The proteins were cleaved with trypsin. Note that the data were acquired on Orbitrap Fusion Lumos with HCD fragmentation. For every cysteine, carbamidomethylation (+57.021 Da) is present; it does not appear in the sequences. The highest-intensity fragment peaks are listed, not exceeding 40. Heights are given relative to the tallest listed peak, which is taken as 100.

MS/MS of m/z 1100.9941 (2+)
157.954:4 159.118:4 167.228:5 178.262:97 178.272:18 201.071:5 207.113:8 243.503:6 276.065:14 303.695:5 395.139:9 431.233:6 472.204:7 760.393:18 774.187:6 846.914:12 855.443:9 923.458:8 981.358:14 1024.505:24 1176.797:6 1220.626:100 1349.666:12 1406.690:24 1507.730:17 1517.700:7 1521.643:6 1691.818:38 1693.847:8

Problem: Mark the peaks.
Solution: a2 207.113 | CD internal 276.065 | b3 395.139 | y3 431.233 | PSTGE internal 472.204 | y6 760.393 | y7 923.458 | b9 981.358 | y8 1024.505 | y10 1220.626 | y11 1349.666 | y12 1406.690 | y13 1507.730 | y15 1691.818

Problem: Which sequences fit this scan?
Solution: AYCDPSTGEPVTYSELQQR [99%]

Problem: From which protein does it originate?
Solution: Plectin (PLEC, A0A8I5N612, Papio anubis), residues 3299 to 3317.

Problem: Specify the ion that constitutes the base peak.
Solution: The peak at m/z 1220.626 is assigned to y10, which represents the last 10 residues (PVTYSELQQR), charge 1+.